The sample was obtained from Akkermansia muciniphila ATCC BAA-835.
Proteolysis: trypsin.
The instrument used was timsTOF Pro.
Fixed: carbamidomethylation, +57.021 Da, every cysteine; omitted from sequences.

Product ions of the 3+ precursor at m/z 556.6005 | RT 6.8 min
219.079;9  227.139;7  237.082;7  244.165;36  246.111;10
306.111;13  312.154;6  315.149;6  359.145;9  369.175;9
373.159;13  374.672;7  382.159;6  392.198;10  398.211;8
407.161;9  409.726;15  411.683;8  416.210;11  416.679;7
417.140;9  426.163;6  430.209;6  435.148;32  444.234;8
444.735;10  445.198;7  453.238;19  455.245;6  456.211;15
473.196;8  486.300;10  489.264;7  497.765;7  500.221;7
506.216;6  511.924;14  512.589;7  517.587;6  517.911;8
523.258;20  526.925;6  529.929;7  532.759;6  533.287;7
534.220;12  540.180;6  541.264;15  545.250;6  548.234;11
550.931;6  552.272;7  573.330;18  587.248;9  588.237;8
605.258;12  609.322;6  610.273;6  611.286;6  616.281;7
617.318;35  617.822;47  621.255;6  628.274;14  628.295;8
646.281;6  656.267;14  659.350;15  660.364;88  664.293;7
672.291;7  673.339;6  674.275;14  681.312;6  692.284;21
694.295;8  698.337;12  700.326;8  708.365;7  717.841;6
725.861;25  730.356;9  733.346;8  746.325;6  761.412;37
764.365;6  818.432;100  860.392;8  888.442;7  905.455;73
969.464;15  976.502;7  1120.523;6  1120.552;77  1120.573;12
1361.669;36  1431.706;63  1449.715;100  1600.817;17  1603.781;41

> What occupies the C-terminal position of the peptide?
Residue: lysine (K).

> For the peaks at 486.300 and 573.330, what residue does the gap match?
Gap: 87.030 | Match: serine (S) | Residue mass: 87.032

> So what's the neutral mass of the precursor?
(m/z − 1.00728) × 3 = 1666.780 Da.

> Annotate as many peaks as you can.
219.079  b2
227.139  y2-NH3
244.165  y2
306.111  b3
409.726  y8²⁺
417.140  b4-H2O
435.148  b4
444.234  y9-H2O²⁺
453.238  y9²⁺
486.300  y4
523.258  y11-H2O²⁺
548.234  b5
550.931  precursor-NH3³⁺
552.272  y12-NH3²⁺
573.330  y5
587.248  b6-H2O
605.258  b6
617.318  y13²⁺
617.822  y13²⁺ 13C
660.364  y6
664.293  a7
673.339  y14-NH3²⁺
674.275  b7-H2O
692.284  b7
761.412  y7
818.432  y8
888.442  y9-NH3
905.455  y9
976.502  y10
1120.552  y12
1431.706  y15-H2O
1449.715  y15

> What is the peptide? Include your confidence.
AM[Oxidation]SEIGSASGTSSNKPK
How sure: firm, 99%